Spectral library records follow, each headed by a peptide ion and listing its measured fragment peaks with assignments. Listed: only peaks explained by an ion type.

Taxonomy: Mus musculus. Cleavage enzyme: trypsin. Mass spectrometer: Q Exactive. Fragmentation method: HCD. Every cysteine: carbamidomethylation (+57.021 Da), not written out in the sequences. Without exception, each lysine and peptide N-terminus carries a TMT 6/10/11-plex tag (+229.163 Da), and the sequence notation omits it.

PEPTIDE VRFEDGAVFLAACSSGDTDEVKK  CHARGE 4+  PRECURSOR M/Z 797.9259
    120.0812(661) imm. F
    133.0433(126) imm. C(cam)
    185.1287(71) LA internal
    230.1705(573) intact tag
    233.1652(112) FL-CO internal
    243.1738(53) b2++
    261.1602(111) FL internal
    367.2703(81) y2++
    376.2762(329) y1
    381.2298(75) b4++
    416.8051(165) y3++
    438.7431(432) b5++
    467.2537(111) b6++
    472.3210(103) y4-H2O++
    481.3267(595) y4++
    502.7727(454) b7++
    552.3068(745) b8++
    589.3640(504) y6++
    625.8408(999) b9++
    646.8771(64) y7++
    675.3879(148) y8++
    682.3828(443) b10++
    717.9016(238) b11++
    718.9040(291) y9++
    733.5347(115) y2
    753.4181(95) b12++
    762.4195(285) y10++
    832.6033(55) y3
    833.9270(68) y11-NH3++
    842.4335(187) y11++
    876.4782(230) b5
    877.9547(252) y12++
    913.4725(186) y13++
    961.6462(57) y4
    970.0144(50) y14++
    976.5421(76) a7
    987.5093(74) b7-NH3
    1004.5351(221) b7
    1075.6107(133) a8
    1103.6062(266) b8
    1222.6807(66) a9
    1250.6764(161) b9
ID confidence: 99%